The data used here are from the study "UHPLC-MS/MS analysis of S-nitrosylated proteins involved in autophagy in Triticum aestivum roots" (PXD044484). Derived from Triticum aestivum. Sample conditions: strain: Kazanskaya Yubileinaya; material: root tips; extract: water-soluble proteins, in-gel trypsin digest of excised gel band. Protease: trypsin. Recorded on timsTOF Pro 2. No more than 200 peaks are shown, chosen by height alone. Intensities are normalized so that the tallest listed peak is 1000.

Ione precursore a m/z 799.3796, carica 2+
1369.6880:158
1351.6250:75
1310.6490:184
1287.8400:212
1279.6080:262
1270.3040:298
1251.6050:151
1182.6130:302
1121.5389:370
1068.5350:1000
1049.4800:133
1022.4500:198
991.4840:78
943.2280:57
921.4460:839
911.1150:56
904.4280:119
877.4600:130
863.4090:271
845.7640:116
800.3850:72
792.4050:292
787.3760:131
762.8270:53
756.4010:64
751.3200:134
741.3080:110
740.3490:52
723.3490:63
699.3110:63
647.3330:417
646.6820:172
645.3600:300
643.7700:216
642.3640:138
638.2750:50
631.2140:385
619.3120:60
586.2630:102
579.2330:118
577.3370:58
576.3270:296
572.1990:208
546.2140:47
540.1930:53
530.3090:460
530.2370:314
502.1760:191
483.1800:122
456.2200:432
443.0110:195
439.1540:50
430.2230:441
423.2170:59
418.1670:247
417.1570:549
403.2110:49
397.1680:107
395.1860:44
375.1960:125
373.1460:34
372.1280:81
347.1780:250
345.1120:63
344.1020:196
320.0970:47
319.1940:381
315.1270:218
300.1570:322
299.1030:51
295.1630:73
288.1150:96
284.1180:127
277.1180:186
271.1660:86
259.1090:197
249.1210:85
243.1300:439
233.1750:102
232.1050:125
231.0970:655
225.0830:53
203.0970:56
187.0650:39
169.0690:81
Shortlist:
1) TEGELFESEKEATK, probability 98%
PTMs: none; Chemical formula: C68H108N16O28; Error: -4.5 ppm; Explained intensity: 34%; Cleavages seen: 8 of 13; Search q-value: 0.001; Source protein: 60S ribosomal protein L6 (A0A3B6PN63); Protein's organism: Triticum aestivum; Precursor neutral mass: 1596.745 Da
Annotated peaks: 231.0970 = b2, 288.1150 = b3, 319.1940 = y3, 417.1570 = b4, 430.2230 = y4-H2O, 530.2370 = b5, 576.3270 = y5, 740.3490 = y13-NH3^2, 792.4050 = y7, 904.4280 = y8-NH3, 921.4460 = y8, 1022.4500 = b9, 1068.5350 = y9, 1310.6490 = y11